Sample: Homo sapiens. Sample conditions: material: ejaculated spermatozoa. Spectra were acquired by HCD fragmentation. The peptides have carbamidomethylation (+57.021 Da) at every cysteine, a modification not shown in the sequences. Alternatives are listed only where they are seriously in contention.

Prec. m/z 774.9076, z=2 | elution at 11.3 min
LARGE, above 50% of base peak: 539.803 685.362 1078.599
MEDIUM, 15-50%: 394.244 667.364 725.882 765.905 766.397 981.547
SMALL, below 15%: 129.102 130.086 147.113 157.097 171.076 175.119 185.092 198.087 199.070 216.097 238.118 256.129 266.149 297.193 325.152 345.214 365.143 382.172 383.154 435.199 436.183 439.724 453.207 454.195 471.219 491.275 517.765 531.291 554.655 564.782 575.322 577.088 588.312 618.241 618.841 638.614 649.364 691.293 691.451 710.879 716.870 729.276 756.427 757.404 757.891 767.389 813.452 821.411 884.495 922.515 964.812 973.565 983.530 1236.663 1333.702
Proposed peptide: QSPSAPPAKPPSTQR, 0.99
Mods: none | Molecular formula: C66H109N21O22 | Monoisotopic mass: 1547.8056 Da | Error: -3.2 ppm | Intensity explained: 78% | Taxon: Homo sapiens | Order taken from the database: P11-Q14
What each peak is: 157.097 (int SP-CO); 175.119 (y1); 185.092 (int SP); 198.087 (b2-H2O); 199.070 (b2-NH3); 216.097 (b2); 238.118 (int PSA-H2O); 256.129 (int PSA); 266.149 (int APP); 297.193 (int PAK); 382.172 (b4-H2O); 383.154 (b4-NH3); 394.244 (int PPAK); 453.207 (b5-H2O); 454.195 (b5-NH3); 471.219 (b5); 491.275 (y9²⁺); 531.291 (y10-NH3²⁺); 539.803 (y10²⁺); 564.782 (b12-NH3²⁺); 575.322 (y11²⁺); 588.312 (y5); 618.841 (y12²⁺); 667.364 (y13²⁺); 685.362 (y6); 710.879 (y14²⁺); 765.905 (p-H2O²⁺); 766.397 (p-NH3²⁺); 813.452 (y7); 884.495 (y8); 981.547 (y9); 1078.599 (y10); 1236.663 (y12)